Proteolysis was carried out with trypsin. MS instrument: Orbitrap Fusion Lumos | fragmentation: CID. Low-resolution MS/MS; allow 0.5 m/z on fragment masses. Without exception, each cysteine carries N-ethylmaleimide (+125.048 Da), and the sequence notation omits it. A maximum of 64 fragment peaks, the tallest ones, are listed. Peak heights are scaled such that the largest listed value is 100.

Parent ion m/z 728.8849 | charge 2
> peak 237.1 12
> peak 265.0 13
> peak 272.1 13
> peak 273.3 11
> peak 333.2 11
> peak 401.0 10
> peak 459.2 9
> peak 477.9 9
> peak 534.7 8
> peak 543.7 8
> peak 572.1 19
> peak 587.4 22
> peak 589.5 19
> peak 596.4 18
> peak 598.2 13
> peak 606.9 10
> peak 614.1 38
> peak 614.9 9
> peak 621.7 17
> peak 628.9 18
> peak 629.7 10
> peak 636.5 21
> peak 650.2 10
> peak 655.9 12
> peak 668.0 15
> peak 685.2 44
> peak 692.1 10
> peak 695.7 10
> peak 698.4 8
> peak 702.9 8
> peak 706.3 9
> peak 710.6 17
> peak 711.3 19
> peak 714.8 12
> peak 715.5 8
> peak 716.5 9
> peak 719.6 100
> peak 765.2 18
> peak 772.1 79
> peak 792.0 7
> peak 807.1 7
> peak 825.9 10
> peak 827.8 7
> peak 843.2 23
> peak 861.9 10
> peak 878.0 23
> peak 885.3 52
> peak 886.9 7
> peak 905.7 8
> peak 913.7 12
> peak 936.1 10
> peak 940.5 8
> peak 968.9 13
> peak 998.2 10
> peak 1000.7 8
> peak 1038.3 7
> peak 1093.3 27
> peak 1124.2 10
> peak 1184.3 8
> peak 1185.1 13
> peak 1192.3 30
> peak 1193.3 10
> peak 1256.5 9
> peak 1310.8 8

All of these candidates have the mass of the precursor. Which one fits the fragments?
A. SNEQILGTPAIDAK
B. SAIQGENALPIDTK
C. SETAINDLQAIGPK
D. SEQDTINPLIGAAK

A, which is SNEQILGTPAIDAK.

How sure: secure, 99%
Fragment ions:
572.1  b_5
614.1  y_6
685.2  b_6 or y_13^2+
719.6  prec-H2O^2+
772.1  y_8
843.2  b_8
885.3  y_9